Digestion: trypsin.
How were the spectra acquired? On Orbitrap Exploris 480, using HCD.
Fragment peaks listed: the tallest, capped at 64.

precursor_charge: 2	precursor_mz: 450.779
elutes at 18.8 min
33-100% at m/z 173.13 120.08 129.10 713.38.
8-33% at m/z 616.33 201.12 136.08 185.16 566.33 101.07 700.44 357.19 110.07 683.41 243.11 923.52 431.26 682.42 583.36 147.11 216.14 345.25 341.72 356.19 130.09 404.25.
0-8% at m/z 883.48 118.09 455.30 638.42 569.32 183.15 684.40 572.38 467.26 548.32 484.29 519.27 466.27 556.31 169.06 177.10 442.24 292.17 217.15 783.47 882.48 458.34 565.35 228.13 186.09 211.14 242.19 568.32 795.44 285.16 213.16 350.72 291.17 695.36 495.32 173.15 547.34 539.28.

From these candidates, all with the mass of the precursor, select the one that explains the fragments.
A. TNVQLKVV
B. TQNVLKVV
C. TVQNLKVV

Answer: C
For the b and y ions, the match counts are 7 for A, 7 for B and 11 for C.

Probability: 99%
Peak assignments: y1 118.09, y2 217.15, y3 345.25, y4 458.34, y5 572.38, y6 700.44, y6++ 350.72, b2 201.12, b5 556.31, b6 684.40, b7 783.47, y6-NH3 683.41, b5-NH3 539.28, a2 173.13, int. NLKV 455.30, int. QNLK 484.29, immonium Q 101.07